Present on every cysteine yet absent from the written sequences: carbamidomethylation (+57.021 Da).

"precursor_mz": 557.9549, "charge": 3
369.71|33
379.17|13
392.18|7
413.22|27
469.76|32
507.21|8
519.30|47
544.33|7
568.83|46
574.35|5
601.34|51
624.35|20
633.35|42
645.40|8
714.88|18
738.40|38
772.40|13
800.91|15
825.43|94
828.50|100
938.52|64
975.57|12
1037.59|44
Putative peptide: AGDYEVVLSHGQAGIR 0.99
Elemental formula: C72H114N22O24
Precursor error: +3.1 ppm
Matched intensity: 80%
Cleavages seen: 10 of 15
Measured neutral mass: 1670.843 Da
Stretches of unproven order: G11-R16
What each peak is:
mz,ion
825.43,y8
938.52,y9
601.34,y6
519.30,y10²⁺
568.83,y11²⁺
1037.59,y10
633.35,y12²⁺
738.40,y7
369.71,y7²⁺
469.76,y9²⁺
413.22,y8²⁺
624.35,y12-H2O²⁺
714.88,y13²⁺
800.91,y15²⁺
772.40,y14²⁺
392.18,int(YEV)

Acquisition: organism=Arabidopsis thaliana. Experimental condition: strain: Col-0; time: 2.5 weeks growth; medium: soil, 16 hour photoperiod. The proteins had been digested by trypsin. The instrument was Q Exactive.